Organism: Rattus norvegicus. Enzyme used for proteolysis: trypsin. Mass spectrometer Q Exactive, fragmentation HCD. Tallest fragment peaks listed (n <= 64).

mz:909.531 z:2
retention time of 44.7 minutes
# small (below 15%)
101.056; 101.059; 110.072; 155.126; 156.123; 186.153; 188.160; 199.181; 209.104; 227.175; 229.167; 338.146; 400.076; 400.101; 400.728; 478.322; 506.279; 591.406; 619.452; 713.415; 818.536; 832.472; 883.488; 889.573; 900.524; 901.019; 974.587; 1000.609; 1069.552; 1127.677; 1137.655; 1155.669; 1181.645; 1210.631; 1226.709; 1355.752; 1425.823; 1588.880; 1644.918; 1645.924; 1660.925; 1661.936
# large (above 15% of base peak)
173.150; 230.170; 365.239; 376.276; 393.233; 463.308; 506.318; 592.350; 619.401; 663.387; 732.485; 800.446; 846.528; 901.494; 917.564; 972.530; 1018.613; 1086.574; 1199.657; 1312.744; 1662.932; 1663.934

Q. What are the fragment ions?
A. Imm-H 110.072, internal-LI-CO 199.181, internal-HA 209.104, internal-LI 227.175, tag ion 230.170, internal-HAE 338.146, a1 365.239, y1 376.276, b1 393.233, y2 463.308, a2 478.322, b2 506.318, a3 591.406, y3 592.350, b3 619.401, y4 663.387, y11²⁺ 713.415, b4 732.485, y5 800.446, a5 818.536, b5 846.528, y6-H2O 883.488, a6 889.573, prec-H2O²⁺ 900.524, prec-NH3²⁺ 901.019, y6 901.494, b6 917.564, y7 972.530, b7-H2O 1000.609, b7 1018.613, y8-NH3 1069.552, y8 1086.574, a8 1127.677, b8-H2O 1137.655, b8 1155.669, y9-H2O 1181.645, y9 1199.657, b9 1226.709, y10 1312.744, b10 1355.752, y11 1425.823

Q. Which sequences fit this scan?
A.
1. (tmt)-YLILNATHAESK(tmt) [99%]

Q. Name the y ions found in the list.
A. y1, y2, y3, y4, y5, y6, y7, y8, y9, y10 and y11.

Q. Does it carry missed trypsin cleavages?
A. None were missed.